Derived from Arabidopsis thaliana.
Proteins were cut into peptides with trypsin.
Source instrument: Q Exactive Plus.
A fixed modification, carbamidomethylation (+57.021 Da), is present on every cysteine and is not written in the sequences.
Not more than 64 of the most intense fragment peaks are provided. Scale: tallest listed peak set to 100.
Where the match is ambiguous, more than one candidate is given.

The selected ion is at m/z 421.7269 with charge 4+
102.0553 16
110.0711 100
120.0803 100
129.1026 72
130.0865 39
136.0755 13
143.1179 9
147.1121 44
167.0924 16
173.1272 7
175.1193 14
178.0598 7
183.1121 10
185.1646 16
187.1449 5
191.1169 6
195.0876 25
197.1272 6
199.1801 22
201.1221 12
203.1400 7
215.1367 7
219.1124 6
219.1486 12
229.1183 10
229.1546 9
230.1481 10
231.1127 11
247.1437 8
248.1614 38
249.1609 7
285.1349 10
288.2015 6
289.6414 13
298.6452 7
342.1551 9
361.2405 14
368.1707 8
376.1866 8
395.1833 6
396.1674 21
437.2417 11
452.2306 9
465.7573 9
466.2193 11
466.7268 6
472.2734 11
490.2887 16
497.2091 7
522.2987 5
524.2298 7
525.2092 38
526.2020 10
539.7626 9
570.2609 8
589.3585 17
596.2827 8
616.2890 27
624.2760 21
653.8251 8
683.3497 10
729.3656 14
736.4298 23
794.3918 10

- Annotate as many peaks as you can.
  147.1121 is y1 +K; 248.1614 is y2 +T; 361.2405 is y3 +I; 490.2887 is y4 +E; 589.3585 is y5 +V; 736.4298 is y6 +F; 437.2417 is y7^2 +H; 465.7573 is y8^2 +G; 522.2987 is y9^2 +I; 129.1026 is y1-H2O; 130.0865 is y1-NH3; 230.1481 is y2-H2O; 472.2734 is y4-H2O; 395.1833 is b3-H2O; 396.1674 is b3-NH3; 524.2298 is b4-H2O; 525.2092 is b4-NH3; 624.2760 is b5-NH3; 794.3918 is b7-NH3; 539.7626 is b9-NH3^2; 167.0924 is internal GH-CO; 195.0876 is internal GH; 201.1221 is internal EV-CO; 219.1486 is internal FV-CO; 229.1183 is internal EV; 247.1437 is internal FV; 285.1349 is internal FH; 342.1551 is internal GHF; 376.1866 is internal FVE; 102.0553 is E immonium; 110.0711 is H immonium; 120.0803 is F immonium

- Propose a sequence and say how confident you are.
  1. QFHEVIGHFVEITK [near certain]

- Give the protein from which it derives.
  Transcription factor Pur-alpha 1 (PURA1, Q9SKZ1), residues 264 to 277; the same sequence is also encoded elsewhere (other genes: 1).

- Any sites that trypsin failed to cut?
  Missed cleavages: none.

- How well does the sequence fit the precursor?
  Compared with the calculated m/z (421.7268), the error amounts to +0.3 ppm.

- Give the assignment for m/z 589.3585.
  Identity of m/z 589.3585: y5 - the last 5 residues (VEITK), charge 1+.